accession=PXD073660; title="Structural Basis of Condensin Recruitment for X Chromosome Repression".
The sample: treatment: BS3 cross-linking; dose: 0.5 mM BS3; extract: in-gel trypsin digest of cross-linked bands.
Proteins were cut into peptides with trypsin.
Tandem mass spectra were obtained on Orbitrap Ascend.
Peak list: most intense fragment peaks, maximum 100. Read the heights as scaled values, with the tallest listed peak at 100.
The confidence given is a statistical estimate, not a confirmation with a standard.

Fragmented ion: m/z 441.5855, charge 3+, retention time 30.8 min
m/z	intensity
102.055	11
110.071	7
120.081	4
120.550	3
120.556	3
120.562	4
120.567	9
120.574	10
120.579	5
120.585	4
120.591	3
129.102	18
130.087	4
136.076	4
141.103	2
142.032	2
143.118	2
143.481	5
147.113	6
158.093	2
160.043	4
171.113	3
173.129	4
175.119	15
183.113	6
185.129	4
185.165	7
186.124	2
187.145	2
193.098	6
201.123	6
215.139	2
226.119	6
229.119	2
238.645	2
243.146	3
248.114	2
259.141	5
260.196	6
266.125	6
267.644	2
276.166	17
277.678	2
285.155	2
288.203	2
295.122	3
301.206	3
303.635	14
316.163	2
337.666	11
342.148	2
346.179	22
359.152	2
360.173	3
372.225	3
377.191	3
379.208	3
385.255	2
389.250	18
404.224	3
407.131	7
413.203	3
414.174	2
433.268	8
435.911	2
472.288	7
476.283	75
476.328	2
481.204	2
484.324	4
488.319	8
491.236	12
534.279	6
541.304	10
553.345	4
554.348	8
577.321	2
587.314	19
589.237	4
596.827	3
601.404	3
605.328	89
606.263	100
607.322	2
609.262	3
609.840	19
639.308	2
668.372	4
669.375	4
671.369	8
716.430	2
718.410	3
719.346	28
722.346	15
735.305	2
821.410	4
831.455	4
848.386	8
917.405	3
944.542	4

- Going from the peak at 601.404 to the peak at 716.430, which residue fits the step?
  It works out to 115.026, which fits aspartate (D) (residue mass 115.027).

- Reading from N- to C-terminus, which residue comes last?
  Lysine [K].

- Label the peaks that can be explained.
  147.11 y1 | 389.25 y3 | 488.32 y4 | 601.40 y5 | 301.21 y5²⁺ | 716.43 y6 | 831.46 y7 | 944.54 y8 | 541.30 y9²⁺ | 605.33 y11²⁺ | 171.11 b2 | 379.21 b4 | 607.32 b6 | 722.35 b7 | 129.10 y1-H2O | 130.09 y1-NH3 | 372.23 y3-NH3 | 143.12 a2 | 435.91 parent-NH3³⁺ | 266.13 internal-GAH | 481.20 internal-HIDD | 110.07 immonium H

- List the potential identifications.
  IGAHIDDIVNKK, 99%

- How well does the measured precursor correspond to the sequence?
  Theoretical m/z 441.5857; mass error -0.6 ppm.

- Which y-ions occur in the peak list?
  y1, y3, y4, y5, y6, y7, y8, y9 and y11.